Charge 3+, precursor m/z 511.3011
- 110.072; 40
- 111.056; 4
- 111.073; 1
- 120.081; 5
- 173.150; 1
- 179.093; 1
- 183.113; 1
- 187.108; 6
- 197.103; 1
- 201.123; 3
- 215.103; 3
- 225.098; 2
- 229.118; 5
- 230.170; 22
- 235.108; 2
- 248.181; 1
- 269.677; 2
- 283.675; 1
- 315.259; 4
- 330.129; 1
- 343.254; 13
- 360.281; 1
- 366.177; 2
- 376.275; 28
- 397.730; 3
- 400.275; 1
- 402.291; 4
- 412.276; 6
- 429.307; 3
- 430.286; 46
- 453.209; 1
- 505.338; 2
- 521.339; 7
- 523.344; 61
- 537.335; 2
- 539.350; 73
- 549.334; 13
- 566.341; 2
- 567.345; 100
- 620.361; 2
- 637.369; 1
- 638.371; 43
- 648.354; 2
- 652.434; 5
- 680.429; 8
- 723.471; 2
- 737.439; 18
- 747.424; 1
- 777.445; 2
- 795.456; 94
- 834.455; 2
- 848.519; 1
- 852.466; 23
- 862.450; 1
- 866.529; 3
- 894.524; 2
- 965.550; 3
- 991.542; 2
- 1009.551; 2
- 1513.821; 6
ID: (tmt)-LSHLDVDFK(tmt)
Confidence in the match: firm, 99%
Modified residues: a TMT 6/10/11-plex tag on the N-terminus and a TMT 6/10/11-plex tag on K9
Formula: C65[13C]8H116N14[15N]2O19
Monoisotopic mass: 1530.8812 Da
Mass error: +0.2 ppm
Matched intensity: 93%
Backbone bonds with an ion: 8 of 8
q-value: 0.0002
Ions assigned:
y1 376.28
y2 523.34
y3 638.37
y4 737.44
y5 852.47
y6 965.55
b1 343.25
b2 430.29
b3 567.35
b4 680.43
b5 795.46
b6 894.52
b7 1009.55
y3-H2O 620.36
y5-H2O 834.46
b2-H2O 412.28
b3-H2O 549.33
b5-H2O 777.45
b7-H2O 991.54
a1 315.26
a2 402.29
a3 539.35
a4 652.43
a6 866.53
DV-CO internal 187.11
SH-CO internal 197.10
LD-CO internal 201.12
DV internal 215.10
SH internal 225.10
LD internal 229.12
DVD internal 330.13
HLD internal 366.18
SHLD internal 453.21
imm H 110.07
imm F 120.08
intact tag 230.17
imm H isotope 111.07

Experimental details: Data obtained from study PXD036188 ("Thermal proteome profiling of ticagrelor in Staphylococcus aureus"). The origin of the sample is Staphylococcus aureus. The sample: tmt mix: ticagrelor doses and temperatures (2D thermal proteome profiling). Protease: trypsin. Source instrument: Q Exactive.